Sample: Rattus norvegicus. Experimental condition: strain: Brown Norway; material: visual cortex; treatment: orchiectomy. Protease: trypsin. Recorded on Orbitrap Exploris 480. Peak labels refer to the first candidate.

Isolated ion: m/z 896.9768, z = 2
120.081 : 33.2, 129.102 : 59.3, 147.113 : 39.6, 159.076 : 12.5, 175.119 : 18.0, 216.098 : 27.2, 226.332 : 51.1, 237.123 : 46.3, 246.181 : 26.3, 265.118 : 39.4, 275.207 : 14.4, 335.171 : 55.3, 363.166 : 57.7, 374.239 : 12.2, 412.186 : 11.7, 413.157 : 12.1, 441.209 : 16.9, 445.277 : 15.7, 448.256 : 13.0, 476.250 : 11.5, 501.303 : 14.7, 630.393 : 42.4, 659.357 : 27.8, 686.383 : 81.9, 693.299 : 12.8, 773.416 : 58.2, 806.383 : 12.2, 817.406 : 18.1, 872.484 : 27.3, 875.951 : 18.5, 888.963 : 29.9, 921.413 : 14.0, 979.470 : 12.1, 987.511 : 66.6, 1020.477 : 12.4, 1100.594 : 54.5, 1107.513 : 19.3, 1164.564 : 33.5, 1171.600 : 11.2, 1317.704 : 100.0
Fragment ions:
F immonium: 120.081
y1-H2O: 129.102
y1: 147.113
b2: 159.076
b3: 216.098
y2: 275.207
a4: 335.171
b4: 363.166
a5: 448.256
b5: 476.250
y4: 501.303
y11 2+: 659.357
b7: 686.383
y8: 979.470
y11: 1317.704
Leading candidate: SAGFIPIKEDFSPEKK
Posterior probability: 0.99
Monoisotopic mass: 1791.9407 Da
Precursor error: -0.9 ppm
Bonds covered: 9 of 15
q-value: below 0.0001
Source protein: Microtubule-associated protein 1B (Map1b, P15205)
Protein positions: 1454-1469
Organism: Rattus norvegicus
Stretches of unproven order: S1-A2, P6-I7, E9-S12, P13-E14